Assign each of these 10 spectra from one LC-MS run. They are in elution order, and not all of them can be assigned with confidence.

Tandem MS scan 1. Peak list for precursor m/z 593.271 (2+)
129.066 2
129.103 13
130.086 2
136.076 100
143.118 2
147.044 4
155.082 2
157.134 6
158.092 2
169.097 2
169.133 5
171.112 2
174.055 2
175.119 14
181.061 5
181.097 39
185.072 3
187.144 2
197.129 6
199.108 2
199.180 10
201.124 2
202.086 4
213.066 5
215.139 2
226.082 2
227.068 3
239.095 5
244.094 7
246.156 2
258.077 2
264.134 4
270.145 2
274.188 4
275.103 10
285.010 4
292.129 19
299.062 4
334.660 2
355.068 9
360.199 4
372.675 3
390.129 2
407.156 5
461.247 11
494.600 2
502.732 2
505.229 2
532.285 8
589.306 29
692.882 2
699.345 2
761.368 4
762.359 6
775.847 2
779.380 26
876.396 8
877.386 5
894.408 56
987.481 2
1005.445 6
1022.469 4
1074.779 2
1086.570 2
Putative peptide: YQDW(kyn)GATNAR
How sure: 90%
Close rivals: -
Modified residues: oxidation to kynurenine on W4 | Chemical formula: C50H72N16O18 | Calculated mass: 1184.5210 Da | Matched intensity: 66% | Bonds covered: 9 of 9 | Protein: Gamma-crystallin D (CRYGD, P07320) | Species: Homo sapiens | Measured neutral mass: 1184.527 Da
Fragment matches: 175.119 -> y_1, 246.156 -> y_2, 360.199 -> y_3, 461.247 -> y_4, 532.285 -> y_5, 589.306 -> y_6, 779.380 -> y_7, 894.408 -> y_8, 1022.469 -> y_9, 292.129 -> b_2, 407.156 -> b_3, 158.092 -> y_1-NH3, 761.368 -> y_7-H2O, 762.359 -> y_7-NH3, 876.396 -> y_8-H2O, 877.386 -> y_8-NH3, 1005.445 -> y_9-NH3, 502.732 -> y_9-H2O++, 275.103 -> b_2-NH3, 390.129 -> b_3-NH3, 264.134 -> a_2, 129.066 -> internal GA, 244.094 -> internal QD, 136.076 -> immonium Y

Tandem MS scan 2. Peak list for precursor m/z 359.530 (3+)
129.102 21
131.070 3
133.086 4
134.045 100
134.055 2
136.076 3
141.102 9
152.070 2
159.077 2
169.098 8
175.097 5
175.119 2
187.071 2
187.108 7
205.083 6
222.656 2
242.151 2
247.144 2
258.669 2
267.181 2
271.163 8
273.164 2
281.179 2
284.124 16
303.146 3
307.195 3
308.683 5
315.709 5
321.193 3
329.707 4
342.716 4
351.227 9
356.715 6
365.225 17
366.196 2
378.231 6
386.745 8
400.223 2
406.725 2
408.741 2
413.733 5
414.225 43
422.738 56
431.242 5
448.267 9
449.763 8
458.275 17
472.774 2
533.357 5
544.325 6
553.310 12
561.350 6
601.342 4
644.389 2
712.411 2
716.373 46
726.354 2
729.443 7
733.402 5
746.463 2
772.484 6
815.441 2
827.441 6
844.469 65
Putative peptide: no confident match
Measured neutral mass: 1075.568 Da

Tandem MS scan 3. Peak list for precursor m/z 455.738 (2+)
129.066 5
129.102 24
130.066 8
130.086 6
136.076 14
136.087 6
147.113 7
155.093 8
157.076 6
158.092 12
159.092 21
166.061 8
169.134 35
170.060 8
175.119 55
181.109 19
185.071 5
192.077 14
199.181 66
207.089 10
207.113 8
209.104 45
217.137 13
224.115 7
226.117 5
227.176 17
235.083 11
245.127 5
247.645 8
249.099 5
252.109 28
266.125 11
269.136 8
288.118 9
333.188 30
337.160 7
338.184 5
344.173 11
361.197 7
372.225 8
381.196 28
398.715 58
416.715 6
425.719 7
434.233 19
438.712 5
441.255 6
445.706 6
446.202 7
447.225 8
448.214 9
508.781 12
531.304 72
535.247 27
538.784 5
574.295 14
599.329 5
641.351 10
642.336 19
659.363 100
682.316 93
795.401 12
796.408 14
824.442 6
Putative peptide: HNANLWR
How sure: 75%
Close rivals: -
Measured neutral mass: 909.461 Da
Fragment matches: 175.119 -> y_1, 361.197 -> y_2, 659.363 -> y_5, 252.109 -> b_2, 158.092 -> y_1-NH3, 344.173 -> y_2-NH3, 642.336 -> y_5-NH3, 235.083 -> b_2-NH3, 224.115 -> a_2, 447.225 -> precursor-NH3++, 159.092 -> immonium W

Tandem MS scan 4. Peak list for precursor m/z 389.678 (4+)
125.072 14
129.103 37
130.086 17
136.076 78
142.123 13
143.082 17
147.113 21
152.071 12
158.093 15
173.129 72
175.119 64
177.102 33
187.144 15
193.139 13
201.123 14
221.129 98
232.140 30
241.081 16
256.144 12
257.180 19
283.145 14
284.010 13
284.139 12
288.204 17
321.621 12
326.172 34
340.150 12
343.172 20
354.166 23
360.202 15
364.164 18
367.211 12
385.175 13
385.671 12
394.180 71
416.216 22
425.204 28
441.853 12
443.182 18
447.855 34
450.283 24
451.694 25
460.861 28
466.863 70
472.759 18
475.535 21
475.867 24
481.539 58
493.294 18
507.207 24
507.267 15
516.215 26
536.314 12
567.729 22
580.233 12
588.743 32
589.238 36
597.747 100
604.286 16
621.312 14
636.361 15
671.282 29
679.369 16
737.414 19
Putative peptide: ITFYEDKNFQGR, carrying a calcium ion in place of two protons (+37.947 Da) at an undetermined site
How sure: 90%
Close rivals: -
Protein: Gamma-crystallin S (CRYGS, P22914) | Species: Homo sapiens | Measured neutral mass: 1554.683 Da
Fragment matches: 175.119 -> y_1, 232.140 -> y_2, 360.202 -> y_3, 507.267 -> y_4, 621.312 -> y_5, 451.694 -> y_7++, 516.215 -> y_8++, 597.747 -> y_9++, 671.282 -> y_10++, 447.855 -> y_10+++, 481.539 -> y_11+++, 158.093 -> y_1-NH3, 343.172 -> y_3-NH3, 604.286 -> y_5-NH3, 443.182 -> y_7-NH3++, 507.207 -> y_8-H2O++, 588.743 -> y_9-H2O++, 589.238 -> y_9-NH3++, 187.144 -> a_2, 385.175 -> precursor-H2O++++, 136.076 -> immonium Y

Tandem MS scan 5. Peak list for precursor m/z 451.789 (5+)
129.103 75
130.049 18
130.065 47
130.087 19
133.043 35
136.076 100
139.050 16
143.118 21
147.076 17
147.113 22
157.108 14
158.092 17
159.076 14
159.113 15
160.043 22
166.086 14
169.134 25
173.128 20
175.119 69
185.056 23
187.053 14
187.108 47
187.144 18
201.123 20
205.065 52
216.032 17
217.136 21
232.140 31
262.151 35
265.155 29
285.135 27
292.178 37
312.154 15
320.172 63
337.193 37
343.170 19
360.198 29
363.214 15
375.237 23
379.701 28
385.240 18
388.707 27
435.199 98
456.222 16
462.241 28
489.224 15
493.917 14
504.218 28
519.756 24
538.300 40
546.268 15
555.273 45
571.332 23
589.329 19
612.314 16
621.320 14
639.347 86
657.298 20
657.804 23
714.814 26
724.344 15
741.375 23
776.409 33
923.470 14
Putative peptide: RYDC(cam)DC(cam)DC(cam)ADFHTYLSR as its M+1 isotope
How sure: 90%
Close rivals: -
Modified residues: carbamidomethylation on C4, carbamidomethylation on C6 and carbamidomethylation on C8 | Chemical formula: C92H132N28O33S3 | Calculated mass: 2252.8674 Da | Matched intensity: 48% | Bonds covered: 11 of 16 | Protein: Gamma-crystallin S (CRYGS, P22914) | Species: Homo sapiens | Measured neutral mass: 2253.909 Da (M+1 peak)
Fragment matches: 175.119 -> y_1, 262.151 -> y_2, 375.237 -> y_3, 538.300 -> y_4, 639.347 -> y_5, 776.409 -> y_6, 388.707 -> y_6++, 923.470 -> y_7, 462.241 -> y_7++, 519.756 -> y_8++, 555.273 -> y_9++, 320.172 -> b_2, 435.199 -> b_3, 157.108 -> y_1-H2O, 158.092 -> y_1-NH3, 379.701 -> y_6-H2O++, 546.268 -> y_9-H2O++, 292.178 -> a_2, 173.128 -> internal LS-CO, 201.123 -> internal LS, 285.135 -> internal FH, 133.043 -> immonium C(cam), 136.076 -> immonium Y

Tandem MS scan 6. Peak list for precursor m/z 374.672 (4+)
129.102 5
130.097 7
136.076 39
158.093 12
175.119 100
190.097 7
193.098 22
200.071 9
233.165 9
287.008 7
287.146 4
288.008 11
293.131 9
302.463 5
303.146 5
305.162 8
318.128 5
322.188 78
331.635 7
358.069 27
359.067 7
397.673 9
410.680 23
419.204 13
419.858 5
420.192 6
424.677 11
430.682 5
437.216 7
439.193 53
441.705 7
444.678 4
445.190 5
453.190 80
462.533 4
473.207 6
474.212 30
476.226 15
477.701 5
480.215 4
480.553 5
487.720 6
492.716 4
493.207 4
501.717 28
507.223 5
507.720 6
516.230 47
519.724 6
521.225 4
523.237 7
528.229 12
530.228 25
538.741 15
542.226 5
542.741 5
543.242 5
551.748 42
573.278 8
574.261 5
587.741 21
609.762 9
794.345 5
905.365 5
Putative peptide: GYQYLLEPGDFR and a potassium ion in place of a proton (+37.956 Da), position not fixed by the fragments
How sure: 40%
Close rivals: -
Measured neutral mass: 1494.659 Da
Fragment matches: 175.119 -> y_1, 322.188 -> y_2, 437.216 -> y_3, 574.261 -> y_9++, 158.093 -> y_1-NH3, 305.162 -> y_2-NH3, 419.204 -> y_3-H2O, 420.192 -> y_3-NH3, 476.226 -> y_4-H2O, 573.278 -> y_5-H2O, 287.146 -> y_5-H2O++, 193.098 -> a_2, 136.076 -> immonium Y

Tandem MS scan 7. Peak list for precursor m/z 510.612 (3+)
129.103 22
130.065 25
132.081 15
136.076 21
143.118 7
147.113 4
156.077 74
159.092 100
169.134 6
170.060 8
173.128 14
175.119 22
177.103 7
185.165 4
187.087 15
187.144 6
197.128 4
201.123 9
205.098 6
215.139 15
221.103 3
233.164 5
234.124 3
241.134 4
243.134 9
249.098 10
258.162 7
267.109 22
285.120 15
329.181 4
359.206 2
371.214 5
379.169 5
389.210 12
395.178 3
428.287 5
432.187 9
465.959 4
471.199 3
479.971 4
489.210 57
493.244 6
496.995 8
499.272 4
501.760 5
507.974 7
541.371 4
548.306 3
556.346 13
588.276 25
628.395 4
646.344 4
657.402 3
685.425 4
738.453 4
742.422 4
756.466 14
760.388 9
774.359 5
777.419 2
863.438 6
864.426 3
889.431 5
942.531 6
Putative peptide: SLKVLSGAWVGFEH
How sure: 99%
Close rivals: -
Modified residues: none | Chemical formula: C72H108N18O19 | Calculated mass: 1528.8038 Da | Matched intensity: 53% | Bonds covered: 10 of 13 | Protein: Beta-crystallin A4 (CRYBA4, P53673) | Species: Homo sapiens | Measured neutral mass: 1528.814 Da
Fragment matches: 156.077 -> y_1, 285.120 -> y_2, 432.187 -> y_3, 489.210 -> y_4, 588.276 -> y_5, 774.359 -> y_6, 201.123 -> b_2, 428.287 -> b_4, 541.371 -> b_5, 685.425 -> b_7, 756.466 -> b_8, 267.109 -> y_2-H2O, 471.199 -> y_4-H2O, 738.453 -> b_8-H2O, 173.128 -> a_2, 177.103 -> internal GF-CO, 205.098 -> internal GF, 329.181 -> internal LSGA, 159.092 -> immonium W

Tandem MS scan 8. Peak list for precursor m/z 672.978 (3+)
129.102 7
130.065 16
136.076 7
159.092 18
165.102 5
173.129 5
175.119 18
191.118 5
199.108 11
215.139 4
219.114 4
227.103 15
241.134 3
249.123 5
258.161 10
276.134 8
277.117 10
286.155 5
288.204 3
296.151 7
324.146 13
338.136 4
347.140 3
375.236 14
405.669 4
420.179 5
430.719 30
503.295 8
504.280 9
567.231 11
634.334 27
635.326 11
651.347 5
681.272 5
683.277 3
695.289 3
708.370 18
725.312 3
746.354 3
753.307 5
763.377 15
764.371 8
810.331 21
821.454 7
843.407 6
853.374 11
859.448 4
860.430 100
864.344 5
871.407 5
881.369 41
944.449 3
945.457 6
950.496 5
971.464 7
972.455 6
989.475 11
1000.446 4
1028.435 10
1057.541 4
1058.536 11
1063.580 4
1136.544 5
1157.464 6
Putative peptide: HWNEWGAFQ(deam)PQ(deam)MQSLR
How sure: 65%
Close rivals: HWNEWGAFQ(deam)PQMQ(deam)SLR - 30%
Protein: Beta-crystallin B1 (CRYBB1, P53674) | Species: Homo sapiens | Measured neutral mass: 2015.912 Da
Fragment matches, assuming the first: 175.119 -> y_1, 288.204 -> y_2, 375.236 -> y_3, 503.295 -> y_4, 634.334 -> y_5, 763.377 -> y_6, 860.430 -> y_7, 430.719 -> y_7++, 989.475 -> y_8, 1136.544 -> y_9, 324.146 -> b_2, 567.231 -> b_4, 753.307 -> b_5, 810.331 -> b_6, 405.669 -> b_6++, 881.369 -> b_7, 1028.435 -> b_8, 746.354 -> y_6-NH3, 843.407 -> y_7-NH3, 971.464 -> y_8-H2O, 972.455 -> y_8-NH3, 420.179 -> b_3-H2O, 864.344 -> b_7-NH3, 296.151 -> a_2, 725.312 -> a_5, 853.374 -> a_7, 1000.446 -> a_8, 191.118 -> internal AF-CO, 199.108 -> internal Q(deam)P-CO, 219.114 -> internal AF, 227.103 -> internal Q(deam)P, 249.123 -> internal FQ(deam)-CO, 276.134 -> internal GAF, 277.117 -> internal FQ(deam), 347.140 -> internal MQS, 159.092 -> immonium W

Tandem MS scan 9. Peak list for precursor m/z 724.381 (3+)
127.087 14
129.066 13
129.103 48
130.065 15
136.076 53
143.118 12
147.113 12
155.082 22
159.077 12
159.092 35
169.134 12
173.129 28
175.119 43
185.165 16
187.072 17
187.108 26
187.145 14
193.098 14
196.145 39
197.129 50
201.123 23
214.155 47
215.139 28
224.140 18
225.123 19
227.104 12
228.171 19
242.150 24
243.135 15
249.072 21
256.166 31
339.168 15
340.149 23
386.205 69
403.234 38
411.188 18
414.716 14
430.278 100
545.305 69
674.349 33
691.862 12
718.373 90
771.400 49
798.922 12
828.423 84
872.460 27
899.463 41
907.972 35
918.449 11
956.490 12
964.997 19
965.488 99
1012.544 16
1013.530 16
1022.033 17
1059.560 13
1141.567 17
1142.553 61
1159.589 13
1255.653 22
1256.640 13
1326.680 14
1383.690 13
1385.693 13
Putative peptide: QLDAFQ(deam)RLGELAGPEDALAR
How sure: 90%
Close rivals: -
Modified residues: deamidation on Q6 | Chemical formula: C94H151N27O32 | Calculated mass: 2170.1018 Da | Matched intensity: 67% | Bonds covered: 13 of 19 | Protein: Filensin (BFSP1, Q12934) | Species: Homo sapiens | Measured neutral mass: 2170.121 Da
Fragment matches: 175.119 -> y_1, 430.278 -> y_4, 545.305 -> y_5, 674.349 -> y_6, 771.400 -> y_7, 386.205 -> y_7++, 828.423 -> y_8, 414.716 -> y_8++, 899.463 -> y_9, 1012.544 -> y_10, 798.922 -> y_15++, 872.460 -> y_16++, 907.972 -> y_17++, 965.488 -> y_18++, 1022.033 -> y_19++, 242.150 -> b_2, 224.140 -> b_2-H2O, 225.123 -> b_2-NH3, 339.168 -> b_3-H2O, 340.149 -> b_3-NH3, 411.188 -> b_4-NH3, 956.490 -> b_8-NH3, 1142.553 -> b_10-NH3, 1326.680 -> b_12-NH3, 1383.690 -> b_13-NH3, 691.862 -> b_13-H2O++, 214.155 -> a_2, 718.373 -> precursor-H2O+++, 127.087 -> internal GP-CO, 129.066 -> internal AG, 155.082 -> internal GP, 159.077 -> internal DA-CO, 187.072 -> internal DA, 215.139 -> internal EL-CO, 227.104 -> internal PE, 243.135 -> internal EL, 256.166 -> internal ALA

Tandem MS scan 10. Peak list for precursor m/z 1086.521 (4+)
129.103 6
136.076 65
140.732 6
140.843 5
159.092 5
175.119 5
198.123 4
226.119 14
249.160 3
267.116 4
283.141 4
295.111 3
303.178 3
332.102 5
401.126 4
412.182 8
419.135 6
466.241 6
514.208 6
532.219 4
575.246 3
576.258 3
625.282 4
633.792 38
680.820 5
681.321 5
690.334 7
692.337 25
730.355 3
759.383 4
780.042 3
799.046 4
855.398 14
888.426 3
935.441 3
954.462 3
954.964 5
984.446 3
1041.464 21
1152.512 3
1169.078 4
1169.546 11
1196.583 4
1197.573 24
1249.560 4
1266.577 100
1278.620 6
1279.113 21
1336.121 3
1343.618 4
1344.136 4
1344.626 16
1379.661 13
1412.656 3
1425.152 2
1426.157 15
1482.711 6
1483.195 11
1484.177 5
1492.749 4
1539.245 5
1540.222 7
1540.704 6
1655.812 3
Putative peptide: (cam)-C(cam)NSIKVEGGTWAVYERPNFAGYMYILPQGEYPEYQR
How sure: 55%
Close rivals: -
Measured neutral mass: 4342.055 Da
Fragment matches: 175.119 -> y_1, 303.178 -> y_2, 466.241 -> y_3, 692.337 -> y_5, 855.398 -> y_6, 984.446 -> y_7, 1041.464 -> y_8, 1266.577 -> y_10, 633.792 -> y_10++, 1379.661 -> y_11, 690.334 -> y_11++, 1492.749 -> y_12, 1655.812 -> y_13, 332.102 -> b_2, 419.135 -> b_3, 532.219 -> b_4, 759.383 -> b_6, 888.426 -> b_7, 680.820 -> b_12++, 730.355 -> b_13++, 954.462 -> b_16++, 1197.573 -> b_21++, 1279.113 -> b_22++, 1344.626 -> b_23++, 1426.157 -> b_24++, 1539.245 -> b_26++, 576.258 -> y_9-H2O++, 1249.560 -> y_10-NH3, 625.282 -> y_10-NH3++, 1483.195 -> y_24-H2O++, 401.126 -> b_3-H2O, 514.208 -> b_4-H2O, 1343.618 -> b_12-NH3, 1336.121 -> b_23-NH3++, 198.123 -> internal PQ-CO, 226.119 -> internal PQ, 267.116 -> internal YM-CO, 283.141 -> internal PQG, 295.111 -> internal YM, 412.182 -> internal PQGE, 575.246 -> internal PQGEY, 136.076 -> immonium Y, 159.092 -> immonium W, 681.321 -> b_12++ 13C, 954.964 -> b_16++ 13C

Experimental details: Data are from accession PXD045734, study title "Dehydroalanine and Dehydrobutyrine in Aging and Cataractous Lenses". Biological source: Homo sapiens. Lens regions homogenized and split into water-soluble, urea-soluble and urea-insoluble fractions; reduced, alkylated, trypsin-digested, STAGE-tip cleaned; nanoLC C18 90-min gradient, Q Exactive Plus, data-dependent HCD MS/MS. Sample conditions: material: lens fiber cells; extract: urea-insoluble fraction; lens region: outer nucleus. Protease used: trypsin. Which fragmentation method? HCD.